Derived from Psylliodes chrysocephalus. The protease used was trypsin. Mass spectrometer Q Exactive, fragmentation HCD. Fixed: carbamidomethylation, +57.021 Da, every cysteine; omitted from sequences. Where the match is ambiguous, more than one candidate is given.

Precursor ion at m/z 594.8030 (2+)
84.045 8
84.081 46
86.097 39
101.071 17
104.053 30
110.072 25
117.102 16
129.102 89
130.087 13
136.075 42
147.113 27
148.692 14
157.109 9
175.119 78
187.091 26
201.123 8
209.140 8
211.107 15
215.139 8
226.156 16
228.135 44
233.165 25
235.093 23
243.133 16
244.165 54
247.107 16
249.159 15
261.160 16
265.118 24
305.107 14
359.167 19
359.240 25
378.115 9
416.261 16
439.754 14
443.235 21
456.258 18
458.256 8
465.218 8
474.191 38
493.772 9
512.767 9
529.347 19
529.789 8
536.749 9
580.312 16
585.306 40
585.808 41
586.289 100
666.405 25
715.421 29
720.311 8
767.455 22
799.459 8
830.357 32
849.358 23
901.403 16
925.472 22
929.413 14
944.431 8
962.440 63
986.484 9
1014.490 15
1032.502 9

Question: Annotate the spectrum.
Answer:
175.119 → y1
359.240 → y3
715.421 → y6
1032.502 → y9
359.167 → b3
474.191 → b4
830.357 → b7
901.403 → b8
1014.490 → b9
157.109 → y1-H2O
986.484 → a9
585.808 → precursor-H2O(2+)
586.289 → precursor-NH3(2+)
84.045 → immonium E-H2O
86.097 → immonium L/I

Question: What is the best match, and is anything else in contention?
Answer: RSDDNIEALR [very strong]

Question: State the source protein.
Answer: Adenylate kinase (Ak2, A0A9P0CNT8), residues 181 to 190.

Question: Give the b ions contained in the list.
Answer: b3, b4, b7, b8 and b9.

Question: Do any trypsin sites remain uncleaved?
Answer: 1, after R1.